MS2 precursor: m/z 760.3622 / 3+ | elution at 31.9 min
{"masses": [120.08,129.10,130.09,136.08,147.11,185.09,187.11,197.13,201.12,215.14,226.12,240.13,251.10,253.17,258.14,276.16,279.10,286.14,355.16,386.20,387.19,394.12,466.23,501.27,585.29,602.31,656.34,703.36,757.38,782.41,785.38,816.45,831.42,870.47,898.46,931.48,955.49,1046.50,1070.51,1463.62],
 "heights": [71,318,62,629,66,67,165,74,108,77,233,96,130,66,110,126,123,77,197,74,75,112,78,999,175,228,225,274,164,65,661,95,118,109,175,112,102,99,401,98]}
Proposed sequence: LREAGEELGDYDDLTTPQEK (prob. 99%)
Mods: none; Chemical formula: C96H151N25O39; Theoretical neutral mass: 2278.0601 Da; Share of listed intensity explained: 89%; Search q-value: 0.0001; Source protein: aspartate--tRNA ligase (AA0117_g1873, A0A177E1V3); Position in protein: 397-416; Cleavage: one end was not made by the enzyme
Assigned peaks:
- 129.10: y1-H2O+
- 130.09: y1-NH3+
- 136.08: imm. Y
- 147.11: y1+
- 197.13: LT-H2O internal
- 215.14: LT internal
- 226.12: PQ internal
- 251.10: DY-CO internal
- 253.17: b2-NH3+
- 258.14: y2-H2O+
- 276.16: y2+
- 279.10: DY internal
- 286.14: LGD internal
- 355.16: PQE internal
- 386.20: y3-H2O+
- 387.19: y3-NH3+
- 394.12: DYD internal
- 501.27: y4+
- 585.29: y5-NH3+
- 602.31: y5+
- 656.34: b6+
- 703.36: y6+
- 757.38: a7+
- 785.38: b7+
- 816.45: y7+
- 870.47: a8+
- 898.46: b8+
- 931.48: y8+
- 955.49: b9+
- 1046.50: y9+
- 1070.51: b10+
- 1463.62: b13+

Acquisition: Sample details: organism: Alternaria alternata; material: resting conidia. Digestion protease: trypsin. The instrument used was Q Exactive.